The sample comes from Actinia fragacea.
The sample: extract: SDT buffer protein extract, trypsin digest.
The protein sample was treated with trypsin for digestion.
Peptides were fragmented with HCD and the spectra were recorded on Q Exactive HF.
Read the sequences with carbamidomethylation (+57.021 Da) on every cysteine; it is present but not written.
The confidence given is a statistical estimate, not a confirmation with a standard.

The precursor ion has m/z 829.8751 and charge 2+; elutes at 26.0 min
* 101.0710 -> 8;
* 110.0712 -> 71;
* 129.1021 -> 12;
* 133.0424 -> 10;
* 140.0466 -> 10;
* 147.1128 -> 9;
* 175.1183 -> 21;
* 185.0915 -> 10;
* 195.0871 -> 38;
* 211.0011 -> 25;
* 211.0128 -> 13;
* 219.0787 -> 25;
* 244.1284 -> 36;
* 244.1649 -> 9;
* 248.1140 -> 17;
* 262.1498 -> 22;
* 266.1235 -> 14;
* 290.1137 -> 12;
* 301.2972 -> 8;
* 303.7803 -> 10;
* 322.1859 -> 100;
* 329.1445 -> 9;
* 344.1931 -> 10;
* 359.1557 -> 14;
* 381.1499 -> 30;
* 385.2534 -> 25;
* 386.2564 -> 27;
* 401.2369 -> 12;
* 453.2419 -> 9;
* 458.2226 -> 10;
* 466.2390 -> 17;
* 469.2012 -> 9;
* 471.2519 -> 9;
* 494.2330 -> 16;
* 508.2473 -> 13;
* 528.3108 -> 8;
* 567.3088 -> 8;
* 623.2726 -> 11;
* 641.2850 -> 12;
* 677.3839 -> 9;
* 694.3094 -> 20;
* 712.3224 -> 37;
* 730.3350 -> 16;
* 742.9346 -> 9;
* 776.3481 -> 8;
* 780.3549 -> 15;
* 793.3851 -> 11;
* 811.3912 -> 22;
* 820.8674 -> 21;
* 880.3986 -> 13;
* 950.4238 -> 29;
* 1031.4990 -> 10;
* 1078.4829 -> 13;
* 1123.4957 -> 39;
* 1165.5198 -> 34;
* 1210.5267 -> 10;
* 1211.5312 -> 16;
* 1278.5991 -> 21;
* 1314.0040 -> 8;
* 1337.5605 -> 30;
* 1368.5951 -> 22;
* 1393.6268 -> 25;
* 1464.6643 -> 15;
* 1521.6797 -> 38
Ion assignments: 175.1183 (y1 +R), 322.1859 (y2 +F), 508.2473 (y4 +AD), 623.2726 (y5 +D), 950.4238 (y8 +AQQ), 1078.4829 (y9 +Q), 1165.5198 (y10 +S), 1278.5991 (y11 +L), 1393.6268 (y12 +D), 1464.6643 (y13 +A), 1521.6797 (y14 +G), 195.0871 (b2 +HG), 266.1235 (b3 +A), 381.1499 (b4 +D), 494.2330 (b5 +L), 780.3549 (b8 +SQA), 1337.5605 (b13), 248.1140 (b3-H2O), 466.2390 (a5), 820.8674 (precursor-H2O²⁺), 101.0710 (Imm-Q), 110.0712 (Imm-H)
ID: HGADLSQAQQDADFR
Conf.: near certain, 99%
Other contenders: none found
Precursor mass error: -5.3 ppm; Cleavages seen: 12 of 14; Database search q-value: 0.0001; Protein: 50 kDa hatching enzyme-like (LOC116289245, A0A6P8H6G9); Location: 107-121; Observed mass: 1657.736 Da; Cleavage: one end was not made by the enzyme